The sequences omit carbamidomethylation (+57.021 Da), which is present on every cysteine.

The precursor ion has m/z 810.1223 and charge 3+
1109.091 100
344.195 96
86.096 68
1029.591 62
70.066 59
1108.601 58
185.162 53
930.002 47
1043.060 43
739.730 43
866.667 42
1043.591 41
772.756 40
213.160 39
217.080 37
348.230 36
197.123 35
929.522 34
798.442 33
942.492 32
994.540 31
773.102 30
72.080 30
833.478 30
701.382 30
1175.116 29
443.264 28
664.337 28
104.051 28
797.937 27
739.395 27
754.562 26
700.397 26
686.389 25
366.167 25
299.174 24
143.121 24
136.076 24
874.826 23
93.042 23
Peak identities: imm. P (70.066) | imm. V (72.080) | imm. L/I (86.096) | imm. M (104.051) | a2+ (185.162) | b2+ (213.160) | b3+ (344.195) | b4+ (443.264) | y6+ (686.389) | b13++ (700.397) | b15++ (798.442) | y7+ (833.478) | y16++ (929.522) | y9+ (1029.591) | y19++ (1043.060) | y20++ (1108.601)
Leading candidate: LVMVGAPEKPLELPVFPLLMGR and a sodium ion in place of a proton (+21.982 Da), position not fixed by the fragments [uncertain]
Precursor neutral mass: 2427.345 Da

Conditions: The sample is from Morus alba. Protease: trypsin. Peptides were fragmented with CID and the spectra were recorded on 6550 iFunnel Q-TOF LC/MS.